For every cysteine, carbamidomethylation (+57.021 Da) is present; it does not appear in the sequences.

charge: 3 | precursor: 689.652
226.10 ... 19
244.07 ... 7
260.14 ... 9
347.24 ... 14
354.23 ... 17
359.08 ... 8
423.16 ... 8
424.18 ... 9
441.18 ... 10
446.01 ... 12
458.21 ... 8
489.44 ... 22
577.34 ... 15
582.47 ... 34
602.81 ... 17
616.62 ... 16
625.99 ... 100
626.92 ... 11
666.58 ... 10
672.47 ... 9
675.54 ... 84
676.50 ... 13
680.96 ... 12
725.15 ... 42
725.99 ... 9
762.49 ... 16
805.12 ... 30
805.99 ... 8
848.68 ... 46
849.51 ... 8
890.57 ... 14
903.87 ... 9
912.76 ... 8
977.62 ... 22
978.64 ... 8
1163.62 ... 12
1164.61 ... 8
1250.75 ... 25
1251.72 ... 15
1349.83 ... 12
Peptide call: ENQSCVVSGESGAGKTETAR
Confidence in the match: 99%
Calculated mass: 2065.9335 Da
Intensity explained: 81%
Protein: Myosin H (TGME49_243250, A0A125YQD4)
Position in protein: 174-193
Species: Toxoplasma gondii
Annotation:
b2-H2O: 226.10
b2: 244.07
y3: 347.24
b3-H2O: 354.23
b4-H2O: 441.18
y9++: 446.01
y4-H2O: 458.21
y10++: 489.44
y5: 577.34
y12++: 582.47
y13++: 625.99
y14-H2O++: 666.58
y14++: 675.54
y15++: 725.15
y7: 762.49
y16++: 805.12
y17++: 848.68
y9: 890.57
y18++: 912.76
y10: 977.62
y10 isotope: 978.64
y12: 1163.62
y12 isotope: 1164.61
y13: 1250.75
y13 isotope: 1251.72
y14: 1349.83

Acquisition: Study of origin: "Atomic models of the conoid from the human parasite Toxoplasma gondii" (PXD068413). Sample organism: Toxoplasma gondii. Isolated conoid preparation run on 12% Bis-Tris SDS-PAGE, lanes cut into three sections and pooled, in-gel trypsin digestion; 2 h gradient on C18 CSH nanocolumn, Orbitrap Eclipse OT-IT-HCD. The proteins underwent trypsin digestion. Measured on Orbitrap Eclipse. MS2 resolution: low (0.5 m/z tolerance).